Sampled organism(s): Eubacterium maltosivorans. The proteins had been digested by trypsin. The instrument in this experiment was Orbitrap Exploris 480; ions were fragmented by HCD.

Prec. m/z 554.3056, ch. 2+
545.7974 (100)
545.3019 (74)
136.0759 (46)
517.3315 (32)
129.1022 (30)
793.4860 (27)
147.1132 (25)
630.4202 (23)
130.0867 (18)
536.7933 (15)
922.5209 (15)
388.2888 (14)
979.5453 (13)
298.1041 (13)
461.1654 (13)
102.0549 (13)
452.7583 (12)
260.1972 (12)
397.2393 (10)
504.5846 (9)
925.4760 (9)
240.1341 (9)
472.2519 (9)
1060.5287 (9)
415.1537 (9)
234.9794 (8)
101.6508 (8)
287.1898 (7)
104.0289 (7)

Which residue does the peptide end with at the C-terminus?
K, that is, lysine.

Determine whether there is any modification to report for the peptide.
Negative.

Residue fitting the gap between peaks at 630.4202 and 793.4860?
It works out to 163.0658, which fits tyrosine (Y) (residue mass 163.0633).

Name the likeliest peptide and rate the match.
QGEYIEKIK
Posterior probability: 0.99

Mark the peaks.
immonium E 102.0549, y1-H2O 129.1022, y1-NH3 130.0867, immonium Y 136.0759, y1 147.1132, y2 260.1972, b3-NH3 298.1041, y3 388.2888, y6++ 397.2393, y7-H2O++ 452.7583, b4-NH3 461.1654, b8-H2O++ 472.2519, y4 517.3315, prec-H2O++ 545.3019, prec-NH3++ 545.7974, y5 630.4202, y6 793.4860, y7 922.5209, y8 979.5453